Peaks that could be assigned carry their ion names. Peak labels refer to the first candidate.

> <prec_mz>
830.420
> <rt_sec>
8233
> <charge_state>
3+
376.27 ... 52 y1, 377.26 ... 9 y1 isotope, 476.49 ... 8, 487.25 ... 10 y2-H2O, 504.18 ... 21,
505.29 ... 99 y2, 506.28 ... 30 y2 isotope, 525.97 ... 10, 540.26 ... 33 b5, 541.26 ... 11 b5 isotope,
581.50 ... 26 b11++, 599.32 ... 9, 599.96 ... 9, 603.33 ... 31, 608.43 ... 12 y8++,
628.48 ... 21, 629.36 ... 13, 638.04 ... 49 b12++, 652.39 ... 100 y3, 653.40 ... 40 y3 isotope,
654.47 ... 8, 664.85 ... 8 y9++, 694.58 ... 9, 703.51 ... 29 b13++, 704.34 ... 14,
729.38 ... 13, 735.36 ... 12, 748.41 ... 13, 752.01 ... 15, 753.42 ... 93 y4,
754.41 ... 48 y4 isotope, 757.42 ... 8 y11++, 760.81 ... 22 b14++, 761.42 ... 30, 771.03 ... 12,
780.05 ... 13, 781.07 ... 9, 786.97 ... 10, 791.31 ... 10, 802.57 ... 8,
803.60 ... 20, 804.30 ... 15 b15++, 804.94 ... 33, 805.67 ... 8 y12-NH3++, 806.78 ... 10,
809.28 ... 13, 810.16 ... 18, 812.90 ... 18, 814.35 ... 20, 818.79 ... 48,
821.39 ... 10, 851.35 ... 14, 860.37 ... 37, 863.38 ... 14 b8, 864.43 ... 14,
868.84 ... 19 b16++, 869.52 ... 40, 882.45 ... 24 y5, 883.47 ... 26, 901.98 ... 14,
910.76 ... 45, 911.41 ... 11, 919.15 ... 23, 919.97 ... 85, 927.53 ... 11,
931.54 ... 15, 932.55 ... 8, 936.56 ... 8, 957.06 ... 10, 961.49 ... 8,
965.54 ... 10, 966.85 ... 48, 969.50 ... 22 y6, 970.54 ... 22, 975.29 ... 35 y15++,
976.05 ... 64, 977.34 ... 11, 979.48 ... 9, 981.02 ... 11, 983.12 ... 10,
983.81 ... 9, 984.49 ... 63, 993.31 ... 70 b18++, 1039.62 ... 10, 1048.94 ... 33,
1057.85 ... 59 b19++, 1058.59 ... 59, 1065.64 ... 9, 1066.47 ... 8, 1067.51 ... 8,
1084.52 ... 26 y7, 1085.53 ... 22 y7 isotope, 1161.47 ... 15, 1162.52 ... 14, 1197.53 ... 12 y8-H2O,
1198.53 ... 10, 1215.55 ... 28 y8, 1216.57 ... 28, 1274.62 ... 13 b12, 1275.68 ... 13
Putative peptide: TTTHVPPELGQIMDSETFEK(+229.16)
Estimated confidence: 99%
Modified residues: a TMT 6/10/11-plex tag on K20; Formula: C106[13C]4H174N25[15N]O37S; Monoisotopic mass: 2488.2358 Da; Bond coverage: 12 of 19; From protein: CAAX prenyl protease 1 homolog (ZMPSTE24, O75844); Location: 47-66; Precursor neutral mass: 2488.238 Da; Residues the ladder does not order: T1-V5, P6-E8, G10-Q11

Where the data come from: The sample comes from Homo sapiens. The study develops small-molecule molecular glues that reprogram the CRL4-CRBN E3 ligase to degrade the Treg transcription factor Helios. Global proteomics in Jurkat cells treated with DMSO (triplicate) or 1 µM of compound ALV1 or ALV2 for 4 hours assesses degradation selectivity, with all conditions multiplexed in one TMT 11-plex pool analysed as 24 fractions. Experimental condition: run type: fraction series; strain: Jurkat; material: cells; health: T-cell acute lymphoblastic leukemia cell line; time: 4 hours; tmt channels: vehicle (DMSO) x3, ALV1 1 µM, ALV2 1 µM; fraction: 5. The proteins underwent trypsin digestion. Acquisition: CID on Orbitrap Fusion Lumos. Low-resolution MS/MS; allow 0.5 m/z on fragment masses.